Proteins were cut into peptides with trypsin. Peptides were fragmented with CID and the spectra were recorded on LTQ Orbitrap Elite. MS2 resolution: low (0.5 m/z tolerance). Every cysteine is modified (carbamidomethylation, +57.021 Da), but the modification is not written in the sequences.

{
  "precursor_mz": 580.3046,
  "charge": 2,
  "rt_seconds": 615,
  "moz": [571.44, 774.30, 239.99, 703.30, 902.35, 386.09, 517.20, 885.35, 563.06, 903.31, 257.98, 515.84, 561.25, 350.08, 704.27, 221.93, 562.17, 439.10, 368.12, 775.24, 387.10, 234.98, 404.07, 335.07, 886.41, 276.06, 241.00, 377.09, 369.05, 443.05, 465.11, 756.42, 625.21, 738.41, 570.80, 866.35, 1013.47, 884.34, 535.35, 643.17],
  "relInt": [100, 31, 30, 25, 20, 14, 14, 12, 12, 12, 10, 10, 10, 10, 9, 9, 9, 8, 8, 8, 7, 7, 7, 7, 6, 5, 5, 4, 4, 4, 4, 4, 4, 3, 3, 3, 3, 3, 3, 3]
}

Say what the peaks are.
y2 (276.06), y3 (404.07), y4 (517.20), y6 (703.30), y7 (774.30), y8 (902.35), y9++ (515.84), b2 (257.98), b3 (386.09), b6 (643.17), y8-NH3 (885.35), b2-H2O (239.99), b3-H2O (368.12), b4-H2O (439.10), b6-H2O (625.21), b7-H2O (738.41), b8-H2O (866.35), precursor-H2O++ (571.44), y6 isotope (704.27), y7 isotope (775.24), y8-NH3 isotope (886.41), y8 isotope (903.31)

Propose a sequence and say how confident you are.
EKQAGELQEK [almost certain, 99%]